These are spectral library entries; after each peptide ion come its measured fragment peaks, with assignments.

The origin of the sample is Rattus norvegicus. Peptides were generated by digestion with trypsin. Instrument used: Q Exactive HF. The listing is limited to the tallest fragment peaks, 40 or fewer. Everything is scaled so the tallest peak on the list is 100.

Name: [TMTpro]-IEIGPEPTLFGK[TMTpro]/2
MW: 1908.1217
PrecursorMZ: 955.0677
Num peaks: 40
110.071 36
120.081 41 imm(F)
136.076 23
138.055 13
175.119 12
230.170 30
232.177 13
233.181 23
305.215 59 intact tag
306.160 18
323.225 29
348.257 16
388.288 25
390.304 31 a1
404.283 17
418.299 62 b1
451.320 47 y1
463.284 15
508.342 53 y2
519.346 11 a2
547.341 100 b2
632.430 16 a3
655.410 51 y3
660.427 63 b3
674.381 15
717.450 34 b4
734.436 34
768.495 24 y4
806.452 12
837.440 11
915.548 14 a6
926.545 20
943.543 44 b6
966.595 86 y6
1141.644 17 b8
1192.692 31 y8
1249.714 60 y9
1362.798 18 y10
1748.999 70
1753.012 49
Confidence in the match: 99%